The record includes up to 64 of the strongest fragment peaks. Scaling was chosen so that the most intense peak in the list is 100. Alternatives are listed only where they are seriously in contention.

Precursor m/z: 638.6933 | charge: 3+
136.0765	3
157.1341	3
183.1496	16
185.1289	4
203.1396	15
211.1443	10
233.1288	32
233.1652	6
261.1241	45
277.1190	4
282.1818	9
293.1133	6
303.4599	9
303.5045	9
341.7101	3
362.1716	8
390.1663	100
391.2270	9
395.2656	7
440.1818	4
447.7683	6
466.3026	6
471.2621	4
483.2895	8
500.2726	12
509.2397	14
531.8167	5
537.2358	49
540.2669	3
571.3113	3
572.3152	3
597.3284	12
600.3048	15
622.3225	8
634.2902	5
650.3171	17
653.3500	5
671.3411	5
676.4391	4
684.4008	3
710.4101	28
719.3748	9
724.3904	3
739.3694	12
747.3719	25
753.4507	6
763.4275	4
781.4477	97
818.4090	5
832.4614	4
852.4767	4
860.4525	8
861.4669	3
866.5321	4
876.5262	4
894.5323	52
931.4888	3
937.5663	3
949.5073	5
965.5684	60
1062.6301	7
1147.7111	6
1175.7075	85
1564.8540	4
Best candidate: KLEEPIALAPIPYEFIA
Estimated confidence: 99%
Modified residues: none
Theoretical neutral mass: 1913.0550 Da
Precursor error: +1.6 ppm
Protein: Large ribosomal subunit protein eL21 (RpL21, Q9V9M7)
Protein positions: 143-159
Taxon: Drosophila melanogaster
Precursor neutral mass: 1913.058 Da
Residues the ladder does not order: K1-E4, P12-E14, I16-A17
What each peak is: internal PYE 390.1663, b7 781.4477, b11 1175.7075, b9 965.5684, b8 894.5323, internal PYEF 537.2358, internal PY 261.1241, internal PY-CO 233.1288, b6 710.4101, internal PIPYEF 747.3719, internal PYEFI 650.3171, internal PI-CO 183.1496, internal PIPYE 600.3048, y2 203.1396, b5 597.3284, y6 739.3694, b4 500.2726, internal PI 211.1443, internal PIA 282.1818, b7^2 391.2270, b9^2 483.2895, internal PIAL 395.2656, b10 1062.6301, internal PIALA 466.3026, a11 1147.7111, internal YE 293.1133, a7 753.4507, b8^2 447.7683, b10^2 531.8167, y8 949.5073, internal YEF 440.1818, a8 866.5321, internal PIPY 471.2621, b14 1564.8540, y2-H2O 185.1289, b8-H2O 876.5262, internal EF 277.1190, y8-H2O 931.4888, Imm-Y 136.0765

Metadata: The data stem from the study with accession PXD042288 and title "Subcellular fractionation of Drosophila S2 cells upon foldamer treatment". Material from Drosophila melanogaster was analysed. The study examines how synthetic foldamers that mimic double-stranded DNA affect the chromatin-bound proteome, with a focus on interference with the origin recognition complex. Drosophila cells were grown with 10 µM foldamer or without foldamer for 48 h, then separated into subcellular fractions for proteomic comparison. The sample: material: cultured cells; medium: Schneider's Drosophila medium; time: 48 h. Peptides were generated by digestion with trypsin. Instrument and fragmentation method: Q Exactive HF, HCD.